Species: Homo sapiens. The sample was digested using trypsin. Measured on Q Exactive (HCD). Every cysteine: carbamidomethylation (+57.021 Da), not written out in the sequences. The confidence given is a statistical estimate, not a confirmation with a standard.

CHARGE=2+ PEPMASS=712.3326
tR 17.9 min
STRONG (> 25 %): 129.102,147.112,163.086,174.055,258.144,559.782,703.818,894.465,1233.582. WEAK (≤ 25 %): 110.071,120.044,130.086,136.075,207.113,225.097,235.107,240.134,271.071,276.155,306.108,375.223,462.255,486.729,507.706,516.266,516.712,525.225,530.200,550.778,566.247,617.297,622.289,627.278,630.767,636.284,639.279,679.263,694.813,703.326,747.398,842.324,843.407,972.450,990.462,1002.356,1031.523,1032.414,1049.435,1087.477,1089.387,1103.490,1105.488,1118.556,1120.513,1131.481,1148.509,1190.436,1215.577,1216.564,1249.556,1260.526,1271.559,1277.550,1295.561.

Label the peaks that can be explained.
147.112 y1+; 276.155 y2+; 375.223 y3+; 462.255 y4+; 747.398 y6+; 894.465 y7+; 1031.523 y8+; 516.266 y8++; 1118.556 y9+; 559.782 y9++; 1233.582 y10+; 617.297 y10++; 306.108 b2+; 530.200 b4+; 1049.435 b8+; 525.225 b8++; 1148.509 b9+; 1277.550 b10+; 639.279 b10++; 129.102 y1-H2O+; 130.086 y1-NH3+; 258.144 y2-H2O+; 550.778 y9-H2O++; 1215.577 y10-H2O+; 1216.564 y10-NH3+; 1032.414 b8-NH3+; 516.712 b8-NH3++; 1131.481 b9-NH3+; 566.247 b9-NH3++; 1260.526 b10-NH3+; 630.767 b10-NH3++; 163.086 a1+; 1120.513 a9+; 1249.556 a10+; 703.326 precursor-H2O++; 703.818 precursor-NH3++; 225.097 int SH; 110.071 Imm-H

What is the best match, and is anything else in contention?
W(kyn)DSHFRESVEK
Assignment confidence: fairly high, 90%
Also possible: none

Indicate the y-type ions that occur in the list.
y1, y2, y3, y4, y6, y7, y8, y9 and y10.

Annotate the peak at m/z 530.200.
At m/z 530.200: b4+, corresponding to the first 4 residues (WDSH), charge 1+.

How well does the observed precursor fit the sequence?
Expected m/z 712.3337; deviation -1.5 ppm.

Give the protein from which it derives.
MICOS complex subunit MIC60 (IMMT, Q16891), residues 67 to 77.